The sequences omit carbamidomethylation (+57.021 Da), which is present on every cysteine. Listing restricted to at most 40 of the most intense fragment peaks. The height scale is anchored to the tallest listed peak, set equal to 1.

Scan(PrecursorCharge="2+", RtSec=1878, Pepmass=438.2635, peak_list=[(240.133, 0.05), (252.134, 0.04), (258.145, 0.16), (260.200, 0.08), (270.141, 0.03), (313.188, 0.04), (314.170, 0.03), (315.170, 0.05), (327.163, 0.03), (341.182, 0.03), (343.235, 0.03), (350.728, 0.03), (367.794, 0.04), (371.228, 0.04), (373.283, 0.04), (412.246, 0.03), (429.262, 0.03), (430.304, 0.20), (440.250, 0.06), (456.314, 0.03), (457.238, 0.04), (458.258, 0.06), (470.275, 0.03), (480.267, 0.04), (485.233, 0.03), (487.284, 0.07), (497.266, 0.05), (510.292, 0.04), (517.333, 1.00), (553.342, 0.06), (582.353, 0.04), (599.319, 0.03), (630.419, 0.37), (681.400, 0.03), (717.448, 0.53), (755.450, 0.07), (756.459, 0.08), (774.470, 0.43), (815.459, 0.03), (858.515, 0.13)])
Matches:
  TGSISGLLK, probability 99%
Precursor mass error: +0.1 ppm
Backbone bonds with an ion: 7 of 8
Source protein: Phenylalanine--tRNA ligase alpha subunit (pheS, B8H307)
Neutral mass: 874.512 Da
What each peak is: [(517.333, "y5"), (717.448, "y7"), (774.470, "y8"), (630.419, "y6"), (430.304, "y4"), (258.145, "GSI internal"), (260.200, "y2"), (756.459, "y8-18"), (240.133, "GSI-18 internal"), (373.283, "y3"), (371.228, "ISGL internal"), (485.233, "b6-18"), (341.182, "b4-18"), (429.262, "precursor-18(2+)")]

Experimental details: Biological source: Caulobacter vibrioides NA1000. Recorded for this sample: strain: NA1000; material: whole cells. For digestion, trypsin was used. Which instrument? timsTOF Pro.